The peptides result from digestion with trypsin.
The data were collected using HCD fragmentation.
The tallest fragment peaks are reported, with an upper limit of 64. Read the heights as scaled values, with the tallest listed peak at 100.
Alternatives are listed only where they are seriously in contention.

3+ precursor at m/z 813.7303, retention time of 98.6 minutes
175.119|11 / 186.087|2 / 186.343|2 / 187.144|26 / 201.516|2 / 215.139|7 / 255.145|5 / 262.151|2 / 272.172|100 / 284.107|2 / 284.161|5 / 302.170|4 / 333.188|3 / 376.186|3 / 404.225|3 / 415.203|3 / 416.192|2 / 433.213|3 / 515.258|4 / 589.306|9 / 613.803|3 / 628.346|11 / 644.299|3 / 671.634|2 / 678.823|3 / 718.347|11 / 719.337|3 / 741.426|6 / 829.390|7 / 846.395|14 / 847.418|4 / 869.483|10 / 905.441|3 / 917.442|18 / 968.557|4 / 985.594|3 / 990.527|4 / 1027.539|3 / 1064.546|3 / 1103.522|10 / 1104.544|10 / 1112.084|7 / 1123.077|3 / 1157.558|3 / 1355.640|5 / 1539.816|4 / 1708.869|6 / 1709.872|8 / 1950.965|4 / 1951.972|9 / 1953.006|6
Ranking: {"STIMTQWIDFLWAQENAAASR": "very high"}
Elemental formula: C109H163N29O33S | Cleavages seen: 10 of 20
Ions assigned: {"y9": 917.442, "y1": 175.119, "y7": 718.347, "y10": 1103.522, "y6": 589.306, "b3-H2O": 284.161, "b3": 302.170, "y4": 404.225, "b4": 433.213, "y3": 333.188, "internal-IDF": 376.186, "b4-H2O": 415.203, "y2": 262.151, "internal-TQW": 416.192}